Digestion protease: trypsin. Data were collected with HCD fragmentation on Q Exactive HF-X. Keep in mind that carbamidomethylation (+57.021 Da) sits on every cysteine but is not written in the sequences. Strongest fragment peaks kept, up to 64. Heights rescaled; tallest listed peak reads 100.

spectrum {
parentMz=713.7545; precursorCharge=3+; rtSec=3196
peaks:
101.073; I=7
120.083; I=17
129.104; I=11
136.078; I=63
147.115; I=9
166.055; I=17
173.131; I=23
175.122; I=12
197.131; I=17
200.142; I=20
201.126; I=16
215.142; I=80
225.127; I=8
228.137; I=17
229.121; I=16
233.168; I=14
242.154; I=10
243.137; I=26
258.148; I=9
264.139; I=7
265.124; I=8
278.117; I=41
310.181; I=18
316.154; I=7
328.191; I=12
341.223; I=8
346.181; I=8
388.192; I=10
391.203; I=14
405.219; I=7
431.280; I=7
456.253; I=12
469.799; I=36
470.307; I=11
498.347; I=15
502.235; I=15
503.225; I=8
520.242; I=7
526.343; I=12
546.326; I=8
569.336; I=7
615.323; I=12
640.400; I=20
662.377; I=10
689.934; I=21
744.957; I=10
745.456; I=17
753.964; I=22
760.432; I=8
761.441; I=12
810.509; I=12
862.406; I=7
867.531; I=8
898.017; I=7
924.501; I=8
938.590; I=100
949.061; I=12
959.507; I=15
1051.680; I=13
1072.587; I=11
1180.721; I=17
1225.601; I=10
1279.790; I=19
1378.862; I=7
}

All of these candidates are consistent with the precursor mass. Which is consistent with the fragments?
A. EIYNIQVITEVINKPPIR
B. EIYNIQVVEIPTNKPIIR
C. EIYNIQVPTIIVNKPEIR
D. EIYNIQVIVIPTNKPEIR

EIYNIQVVEIPTNKPIIR, candidate B. Matching b and y ions: 11 for A, 17 for B, 11 for C and 12 for D.

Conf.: 99%
Peak assignments: imm(Q) = 101.073; imm(Y) = 136.078; y1+ = 175.122; internal NI-CO = 200.142; internal VE-CO = 201.126; a2+ = 215.142; b2-H2O+ = 225.127; internal NI = 228.137; internal VE = 229.121; internal IQ = 242.154; b2+ = 243.137; internal YN = 278.117; internal VVE-H2O = 310.181; internal VVE = 328.191; internal IQV = 341.223; b3-H2O+ = 388.192; internal IYN = 391.203; internal QVVE = 456.253; y8++ = 469.799; y4+ = 498.347; b4-H2O+ = 502.235; b4-NH3+ = 503.225; b4+ = 520.242; y9++ = 526.343; b5-H2O+ = 615.323; y11++ = 640.400; y12++ = 689.934; y13-H2O++ = 744.957; y13-NH3++ = 745.456; y13++ = 753.964; y14++ = 810.509; y15++ = 867.531; y8+ = 938.590; y16++ = 949.061; y9+ = 1051.680; y10+ = 1180.721; y11+ = 1279.790; y12+ = 1378.862